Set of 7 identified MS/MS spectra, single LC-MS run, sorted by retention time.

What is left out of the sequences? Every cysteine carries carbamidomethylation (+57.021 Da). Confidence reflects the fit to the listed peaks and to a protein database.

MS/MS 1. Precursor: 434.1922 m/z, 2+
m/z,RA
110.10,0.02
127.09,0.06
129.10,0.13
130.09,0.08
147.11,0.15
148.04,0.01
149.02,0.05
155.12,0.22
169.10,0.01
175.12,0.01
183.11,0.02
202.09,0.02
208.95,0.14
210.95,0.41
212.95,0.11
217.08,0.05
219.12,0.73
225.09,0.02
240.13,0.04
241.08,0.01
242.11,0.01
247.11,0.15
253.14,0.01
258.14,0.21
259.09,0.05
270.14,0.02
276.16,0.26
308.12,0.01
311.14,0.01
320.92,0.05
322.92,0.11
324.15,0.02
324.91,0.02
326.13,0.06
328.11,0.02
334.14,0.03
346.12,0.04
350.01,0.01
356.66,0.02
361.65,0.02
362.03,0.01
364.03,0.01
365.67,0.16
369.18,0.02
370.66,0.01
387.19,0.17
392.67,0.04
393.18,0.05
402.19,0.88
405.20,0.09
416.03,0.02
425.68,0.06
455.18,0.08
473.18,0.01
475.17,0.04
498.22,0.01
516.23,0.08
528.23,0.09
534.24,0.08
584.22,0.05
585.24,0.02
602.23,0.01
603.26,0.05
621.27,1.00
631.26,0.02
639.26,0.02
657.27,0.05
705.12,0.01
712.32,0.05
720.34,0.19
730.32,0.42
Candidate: M[Oxidation]VSEEEK (near certain)
Fragment ions:
| m/z | ion |
|---|---|
| 129.10 | y1-H2O |
| 130.09 | y1-NH3 |
| 147.11 | y1 |
| 183.11 | b2-CH4SO |
| 217.08 | internal SE |
| 219.12 | a2 |
| 241.08 | internal EE-H2O |
| 247.11 | b2 |
| 258.14 | y2-H2O |
| 259.09 | internal EE |
| 270.14 | b3-CH4SO |
| 276.16 | y2 |
| 311.14 | y5^2+ |
| 328.11 | internal SEE-H2O |
| 334.14 | b3 |
| 346.12 | internal SEE |
| 387.19 | y3-H2O |
| 402.19 | precursor-CH4SO^2+ |
| 405.20 | y3 |
| 425.68 | precursor-NH3^2+ |
| 475.17 | internal SEEE |
| 516.23 | y4-H2O |
| 528.23 | b5-CH4SO |
| 534.24 | y4 |
| 603.26 | y5-H2O |
| 621.27 | y5 |
| 657.27 | b6-CH4SO |
| 720.34 | y6 |

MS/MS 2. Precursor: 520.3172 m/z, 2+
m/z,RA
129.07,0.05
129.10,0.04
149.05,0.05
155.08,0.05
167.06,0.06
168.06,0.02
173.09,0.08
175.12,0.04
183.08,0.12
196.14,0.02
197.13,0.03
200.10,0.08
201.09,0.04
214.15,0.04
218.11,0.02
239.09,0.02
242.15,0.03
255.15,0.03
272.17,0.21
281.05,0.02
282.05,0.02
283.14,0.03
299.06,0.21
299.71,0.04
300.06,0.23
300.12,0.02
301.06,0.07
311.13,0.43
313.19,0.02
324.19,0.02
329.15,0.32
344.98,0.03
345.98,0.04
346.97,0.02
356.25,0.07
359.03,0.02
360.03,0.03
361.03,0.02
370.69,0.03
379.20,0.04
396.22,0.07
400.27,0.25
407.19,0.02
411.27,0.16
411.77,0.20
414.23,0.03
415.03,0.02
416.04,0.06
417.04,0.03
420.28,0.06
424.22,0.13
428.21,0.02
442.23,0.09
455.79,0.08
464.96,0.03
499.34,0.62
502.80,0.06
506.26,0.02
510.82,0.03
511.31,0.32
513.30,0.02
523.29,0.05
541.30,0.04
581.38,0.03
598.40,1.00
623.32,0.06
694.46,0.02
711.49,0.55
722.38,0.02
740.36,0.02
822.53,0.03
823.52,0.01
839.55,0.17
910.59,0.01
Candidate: Q[Deamidated]AQIVVKPR (near certain)
Fragment ions:
| m/z | ion |
|---|---|
| 173.09 | a2 |
| 175.12 | y1 |
| 183.08 | b2-H2O |
| 200.10 | internal AQ |
| 201.09 | b2 |
| 214.15 | internal QI-CO |
| 242.15 | internal QI |
| 255.15 | y2-NH3 |
| 272.17 | y2 |
| 299.71 | y5^2+ |
| 311.13 | b3-H2O |
| 313.19 | internal AQI |
| 329.15 | b3 |
| 356.25 | y6^2+ |
| 400.27 | y3 |
| 411.77 | y7-NH3^2+ |
| 414.23 | a4 |
| 420.28 | y7^2+ |
| 424.22 | b4-H2O |
| 442.23 | b4 |
| 455.79 | y8^2+ |
| 499.34 | y4 |
| 511.31 | precursor-H2O^2+ |
| 513.30 | a5 |
| 523.29 | b5-H2O |
| 541.30 | b5 |
| 598.40 | y5 |
| 694.46 | y6-NH3 |
| 711.49 | y6 |
| 822.53 | y7-NH3 |
| 839.55 | y7 |
| 910.59 | y8 |

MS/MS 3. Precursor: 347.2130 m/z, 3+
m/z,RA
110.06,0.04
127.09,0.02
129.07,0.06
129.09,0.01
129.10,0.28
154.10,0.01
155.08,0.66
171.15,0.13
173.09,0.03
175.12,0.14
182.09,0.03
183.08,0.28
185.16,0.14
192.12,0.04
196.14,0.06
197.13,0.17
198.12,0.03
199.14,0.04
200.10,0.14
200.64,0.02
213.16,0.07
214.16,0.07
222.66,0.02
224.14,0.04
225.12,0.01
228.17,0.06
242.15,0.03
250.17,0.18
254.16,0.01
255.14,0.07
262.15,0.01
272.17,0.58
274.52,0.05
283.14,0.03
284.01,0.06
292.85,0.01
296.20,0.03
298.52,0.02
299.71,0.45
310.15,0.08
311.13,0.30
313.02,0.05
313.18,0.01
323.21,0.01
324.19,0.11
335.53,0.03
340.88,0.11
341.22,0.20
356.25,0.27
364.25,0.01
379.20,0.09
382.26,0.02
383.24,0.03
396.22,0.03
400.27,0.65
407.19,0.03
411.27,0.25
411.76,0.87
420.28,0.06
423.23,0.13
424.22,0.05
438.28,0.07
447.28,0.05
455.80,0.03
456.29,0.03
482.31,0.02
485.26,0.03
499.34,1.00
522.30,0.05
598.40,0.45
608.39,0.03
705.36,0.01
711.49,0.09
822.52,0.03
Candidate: QAQIVVKPR picked at isotope +1 (very likely)
Fragment ions:
| m/z | ion |
|---|---|
| 171.15 | internal VV-CO |
| 175.12 | y1 |
| 182.09 | b2-H2O |
| 183.08 | b2-NH3 |
| 185.16 | internal IV-CO |
| 192.12 | y3-NH3^2+ |
| 199.14 | internal VV |
| 200.10 | b2 |
| 200.64 | y3^2+ |
| 213.16 | internal IV |
| 214.16 | internal QI-CO |
| 228.17 | internal VK |
| 242.15 | internal QI |
| 250.17 | y4^2+ |
| 255.14 | y2-NH3 |
| 272.17 | y2 |
| 299.71 | y5^2+ |
| 310.15 | b3-H2O |
| 311.13 | b3-NH3 |
| 313.18 | internal AQI |
| 340.88 | precursor-H2O^3+ |
| 341.22 | internal QIV |
| 356.25 | y6^2+ |
| 382.26 | y3-H2O |
| 383.24 | y3-NH3 |
| 400.27 | y3 |
| 411.76 | y7-NH3^2+ |
| 420.28 | y7^2+ |
| 423.23 | b4-H2O |
| 424.22 | b4-NH3 |
| 447.28 | y8-NH3^2+ |
| 455.80 | y8^2+ |
| 456.29 | y8^2+ M+1 |
| 482.31 | y4-NH3 |
| 499.34 | y4 |
| 522.30 | b5-H2O |
| 598.40 | y5 |
| 711.49 | y6 |
| 822.52 | y7-NH3 |

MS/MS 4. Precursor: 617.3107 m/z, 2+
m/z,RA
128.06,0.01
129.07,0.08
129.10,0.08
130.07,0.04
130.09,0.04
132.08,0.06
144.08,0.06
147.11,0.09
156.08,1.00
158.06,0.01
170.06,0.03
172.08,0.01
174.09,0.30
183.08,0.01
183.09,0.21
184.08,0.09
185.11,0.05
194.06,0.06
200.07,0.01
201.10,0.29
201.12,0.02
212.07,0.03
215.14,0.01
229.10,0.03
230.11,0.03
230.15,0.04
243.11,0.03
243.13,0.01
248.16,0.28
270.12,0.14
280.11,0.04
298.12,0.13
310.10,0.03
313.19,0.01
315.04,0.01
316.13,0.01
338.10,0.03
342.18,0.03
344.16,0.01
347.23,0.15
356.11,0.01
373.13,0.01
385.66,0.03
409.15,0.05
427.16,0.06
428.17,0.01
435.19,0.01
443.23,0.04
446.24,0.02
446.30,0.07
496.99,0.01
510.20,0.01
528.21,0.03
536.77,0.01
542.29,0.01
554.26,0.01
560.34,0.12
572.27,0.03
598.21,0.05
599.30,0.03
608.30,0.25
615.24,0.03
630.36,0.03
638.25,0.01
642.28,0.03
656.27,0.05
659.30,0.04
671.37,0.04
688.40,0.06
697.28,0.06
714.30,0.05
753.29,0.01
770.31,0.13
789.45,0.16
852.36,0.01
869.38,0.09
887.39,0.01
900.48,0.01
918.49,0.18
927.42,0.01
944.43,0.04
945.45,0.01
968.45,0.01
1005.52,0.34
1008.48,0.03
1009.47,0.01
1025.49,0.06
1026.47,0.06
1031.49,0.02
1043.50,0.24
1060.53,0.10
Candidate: [Acetyl]-WSETQNVVTK (near certain)
Fragment ions:
| m/z | ion |
|---|---|
| 129.10 | y1-H2O |
| 130.09 | y1-NH3 |
| 147.11 | y1 |
| 201.10 | a1 |
| 201.12 | internal VT |
| 229.10 | b1 |
| 230.11 | internal TQ |
| 230.15 | y2-H2O |
| 243.11 | internal QN |
| 248.16 | y2 |
| 298.12 | b2-H2O |
| 313.19 | internal NVV |
| 316.13 | b2 |
| 342.18 | internal QNV |
| 344.16 | internal TQN |
| 347.23 | y3 |
| 427.16 | b3-H2O |
| 443.23 | internal TQNV |
| 446.30 | y4 |
| 528.21 | b4-H2O |
| 560.34 | y5 |
| 608.30 | precursor-H2O^2+ |
| 656.27 | b5-H2O |
| 671.37 | y6-NH3 |
| 688.40 | y6 |
| 770.31 | b6-H2O |
| 789.45 | y7 |
| 869.38 | b7-H2O |
| 887.39 | b7 |
| 900.48 | y8-H2O |
| 918.49 | y8 |
| 968.45 | b8-H2O |
| 1005.52 | y9 |

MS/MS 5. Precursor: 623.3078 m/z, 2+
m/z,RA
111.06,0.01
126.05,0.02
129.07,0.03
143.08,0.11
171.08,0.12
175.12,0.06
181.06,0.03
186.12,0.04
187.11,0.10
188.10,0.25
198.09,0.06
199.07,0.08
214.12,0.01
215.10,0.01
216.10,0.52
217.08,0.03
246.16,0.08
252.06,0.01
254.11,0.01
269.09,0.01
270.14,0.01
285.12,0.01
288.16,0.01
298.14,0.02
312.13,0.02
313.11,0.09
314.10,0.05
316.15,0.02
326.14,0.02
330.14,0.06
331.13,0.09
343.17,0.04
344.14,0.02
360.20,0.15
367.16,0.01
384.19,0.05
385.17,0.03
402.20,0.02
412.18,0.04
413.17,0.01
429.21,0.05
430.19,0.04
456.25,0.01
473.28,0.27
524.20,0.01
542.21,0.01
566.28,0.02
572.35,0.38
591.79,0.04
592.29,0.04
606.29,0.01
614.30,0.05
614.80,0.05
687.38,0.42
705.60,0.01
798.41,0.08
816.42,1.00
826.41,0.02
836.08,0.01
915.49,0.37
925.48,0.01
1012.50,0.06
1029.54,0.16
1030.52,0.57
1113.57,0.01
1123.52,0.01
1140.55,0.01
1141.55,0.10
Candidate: NTN[Deamidated]VEDVLNAR (near certain)
Fragment ions:
| m/z | ion |
|---|---|
| 175.12 | y1 |
| 187.11 | internal N[Deamidated]V-CO |
| 188.10 | a2 |
| 198.09 | b2-H2O |
| 199.07 | b2-NH3 |
| 215.10 | internal N[Deamidated]V |
| 216.10 | b2 |
| 217.08 | internal TN[Deamidated] |
| 246.16 | y2 |
| 298.14 | internal TN[Deamidated]V-H2O |
| 313.11 | b3-H2O |
| 314.10 | b3-NH3 |
| 316.15 | internal TN[Deamidated]V |
| 326.14 | internal N[Deamidated]VE-H2O |
| 331.13 | b3 |
| 343.17 | y3-NH3 |
| 344.14 | internal N[Deamidated]VE |
| 360.20 | y3 |
| 402.20 | a4 |
| 412.18 | b4-H2O |
| 413.17 | b4-NH3 |
| 430.19 | b4 |
| 456.25 | y4-NH3 |
| 473.28 | y4 |
| 542.21 | b5-NH3 |
| 566.28 | y10^2+ |
| 572.35 | y5 |
| 614.30 | precursor-H2O^2+ |
| 614.80 | precursor-H2O^2+ M+1 |
| 687.38 | y6 |
| 798.41 | y7-H2O |
| 816.42 | y7 |
| 915.49 | y8 |
| 1012.50 | y9-H2O |
| 1030.52 | y9 |

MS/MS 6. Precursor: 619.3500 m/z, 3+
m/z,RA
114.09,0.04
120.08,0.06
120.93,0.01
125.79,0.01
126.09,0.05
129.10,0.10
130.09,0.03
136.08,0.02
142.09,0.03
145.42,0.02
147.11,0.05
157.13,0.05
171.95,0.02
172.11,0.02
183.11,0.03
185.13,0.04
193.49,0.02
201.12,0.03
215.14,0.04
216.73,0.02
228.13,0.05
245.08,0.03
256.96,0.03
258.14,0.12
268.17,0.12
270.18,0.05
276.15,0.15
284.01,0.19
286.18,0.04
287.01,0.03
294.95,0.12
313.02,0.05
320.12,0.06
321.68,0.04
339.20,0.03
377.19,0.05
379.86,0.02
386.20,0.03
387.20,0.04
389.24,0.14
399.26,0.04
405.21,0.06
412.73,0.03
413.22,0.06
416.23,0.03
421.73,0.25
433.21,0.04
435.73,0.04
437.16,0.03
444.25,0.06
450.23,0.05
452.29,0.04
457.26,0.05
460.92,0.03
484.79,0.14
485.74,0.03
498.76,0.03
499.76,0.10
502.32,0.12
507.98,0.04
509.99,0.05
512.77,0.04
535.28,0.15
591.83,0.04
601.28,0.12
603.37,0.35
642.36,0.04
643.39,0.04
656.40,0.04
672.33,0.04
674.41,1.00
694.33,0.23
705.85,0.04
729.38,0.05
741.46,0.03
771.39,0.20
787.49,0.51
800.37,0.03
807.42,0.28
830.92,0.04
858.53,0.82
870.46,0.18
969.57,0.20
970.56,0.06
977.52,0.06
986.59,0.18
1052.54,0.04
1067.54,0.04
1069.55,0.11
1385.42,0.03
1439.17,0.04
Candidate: [Acetyl]-VKKEDEVQAIATLIEK (near certain)
Fragment ions:
| m/z | ion |
|---|---|
| 114.09 | a1 |
| 129.10 | y1-H2O |
| 130.09 | y1-NH3 |
| 142.09 | b1 |
| 147.11 | y1 |
| 157.13 | internal AI-CO |
| 185.13 | internal AI |
| 215.14 | internal TL |
| 228.13 | internal VQ |
| 245.08 | internal ED |
| 258.14 | y2-H2O |
| 268.17 | internal IAT-H2O |
| 270.18 | b2 |
| 276.15 | y2 |
| 286.18 | internal IAT |
| 321.68 | b5^2+ |
| 377.19 | b6-H2O^2+ |
| 386.20 | b6^2+ |
| 389.24 | y3 |
| 399.26 | internal IATL |
| 435.73 | b7^2+ |
| 484.79 | y9-H2O^2+ |
| 499.76 | b8^2+ |
| 502.32 | y4 |
| 535.28 | b9^2+ |
| 591.83 | b10^2+ |
| 603.37 | y5 |
| 656.40 | y6-H2O |
| 674.41 | y6 |
| 771.39 | b6 |
| 787.49 | y7 |
| 858.53 | y8 |
| 870.46 | b7 |
| 986.59 | y9 |
| 1069.55 | b9 |

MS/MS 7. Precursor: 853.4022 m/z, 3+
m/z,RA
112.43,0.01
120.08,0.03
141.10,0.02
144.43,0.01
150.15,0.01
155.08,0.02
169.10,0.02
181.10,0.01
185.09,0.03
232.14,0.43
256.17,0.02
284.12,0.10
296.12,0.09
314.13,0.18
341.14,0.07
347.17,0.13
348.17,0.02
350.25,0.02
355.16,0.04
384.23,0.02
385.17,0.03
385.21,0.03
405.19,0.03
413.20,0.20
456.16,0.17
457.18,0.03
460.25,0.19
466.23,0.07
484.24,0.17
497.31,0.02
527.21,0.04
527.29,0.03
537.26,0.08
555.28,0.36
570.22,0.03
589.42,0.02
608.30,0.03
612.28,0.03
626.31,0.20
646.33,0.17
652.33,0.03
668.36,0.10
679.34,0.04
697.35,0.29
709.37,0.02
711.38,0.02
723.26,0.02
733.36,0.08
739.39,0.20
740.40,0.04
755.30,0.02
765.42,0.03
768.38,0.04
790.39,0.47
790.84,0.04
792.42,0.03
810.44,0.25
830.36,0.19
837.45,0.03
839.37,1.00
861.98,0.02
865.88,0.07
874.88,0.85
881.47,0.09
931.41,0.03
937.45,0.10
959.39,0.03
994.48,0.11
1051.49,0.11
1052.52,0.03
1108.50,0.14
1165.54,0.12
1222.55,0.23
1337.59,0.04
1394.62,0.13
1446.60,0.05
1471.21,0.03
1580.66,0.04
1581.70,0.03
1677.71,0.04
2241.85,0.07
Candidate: AAPSEVAAIAPGEGDGGGGGFGSWLDGR (near certain)
Fragment ions:
| m/z | ion |
|---|---|
| 120.08 | F immonium |
| 141.10 | internal AP-CO |
| 155.08 | internal PG |
| 169.10 | internal AP |
| 185.09 | internal PS |
| 232.14 | y2 |
| 256.17 | internal AAI |
| 284.12 | internal PGE |
| 296.12 | internal PSE-H2O |
| 314.13 | internal PSE |
| 341.14 | internal PGEG |
| 347.17 | y3 |
| 355.16 | internal APGE |
| 413.20 | internal PSEV |
| 460.25 | y4 |
| 484.24 | internal PSEVA |
| 537.26 | b6-H2O |
| 555.28 | b6 |
| 608.30 | b7-H2O |
| 626.31 | b7 |
| 646.33 | y5 |
| 679.34 | b8-H2O |
| 697.35 | b8 |
| 733.36 | y6 |
| 790.39 | y7 |
| 790.84 | y17^2+ |
| 792.42 | b9-H2O |
| 810.44 | b9 |
| 830.36 | y18-H2O^2+ |
| 839.37 | y18^2+ |
| 865.88 | y19-H2O^2+ |
| 874.88 | y19^2+ |
| 881.47 | b10 |
| 937.45 | y8 |
| 994.48 | y9 |
| 1051.49 | y10 |
| 1108.50 | y11 |
| 1165.54 | y12 |
| 1222.55 | y13 |
| 1337.59 | y14 |
| 1394.62 | y15 |
| 1580.66 | y17 |
| 1677.71 | y18 |

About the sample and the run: The sample was obtained from Homo sapiens. Peptides were produced with trypsin as the protease. MS/MS fragmentation: HCD.